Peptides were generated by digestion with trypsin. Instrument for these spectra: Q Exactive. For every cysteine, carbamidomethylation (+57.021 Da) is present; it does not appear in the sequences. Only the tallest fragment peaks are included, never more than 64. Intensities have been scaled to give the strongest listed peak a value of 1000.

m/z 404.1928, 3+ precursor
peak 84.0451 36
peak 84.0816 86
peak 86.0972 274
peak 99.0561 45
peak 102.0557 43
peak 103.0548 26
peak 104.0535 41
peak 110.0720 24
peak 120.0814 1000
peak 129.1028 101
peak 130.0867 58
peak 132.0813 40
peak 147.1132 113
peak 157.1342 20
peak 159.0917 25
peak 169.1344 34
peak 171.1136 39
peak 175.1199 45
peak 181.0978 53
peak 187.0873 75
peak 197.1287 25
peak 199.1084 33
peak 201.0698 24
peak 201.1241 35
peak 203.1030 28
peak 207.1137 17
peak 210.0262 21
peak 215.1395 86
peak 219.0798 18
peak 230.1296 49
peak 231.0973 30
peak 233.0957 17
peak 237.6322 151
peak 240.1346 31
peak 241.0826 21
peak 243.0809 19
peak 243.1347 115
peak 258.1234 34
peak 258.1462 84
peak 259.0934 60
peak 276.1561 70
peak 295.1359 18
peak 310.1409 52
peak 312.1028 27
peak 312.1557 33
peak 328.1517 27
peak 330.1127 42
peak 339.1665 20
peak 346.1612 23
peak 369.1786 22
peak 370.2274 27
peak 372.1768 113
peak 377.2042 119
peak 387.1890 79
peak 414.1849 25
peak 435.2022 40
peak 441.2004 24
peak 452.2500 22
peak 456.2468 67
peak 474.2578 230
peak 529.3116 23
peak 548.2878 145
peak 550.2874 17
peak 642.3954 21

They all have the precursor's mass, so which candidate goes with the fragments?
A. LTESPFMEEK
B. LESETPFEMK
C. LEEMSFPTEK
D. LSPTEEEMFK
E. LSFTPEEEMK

Answer: C
Number of matched b and y ions: 4 for A, 3 for B, 7 for C, 2 for D and 2 for E.

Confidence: 0.99
Annotation:
147.1132	y(1) +K
276.1561	y(2) +E
377.2042	y(3) +T
474.2578	y(4) +P
237.6322	y(4)(2+)
243.1347	b(2) +LE
372.1768	b(3) +E
129.1028	y(1)-H2O
130.0867	y(1)-NH3
258.1462	y(2)-H2O
456.2468	y(4)-H2O
215.1395	a(2)
171.1136	internal PT-CO
181.0978	internal PT-H2O
199.1084	internal PT
201.0698	internal MS-H2O
203.1030	internal TE-CO
219.0798	internal MS
231.0973	internal TE
241.0826	internal EE-H2O
259.0934	internal EE
310.1409	internal PTE-H2O
328.1517	internal PTE
84.0451	immonium E-H2O
84.0816	immonium K-NH3
86.0972	immonium L/I
102.0557	immonium E
104.0535	immonium M
120.0814	immonium F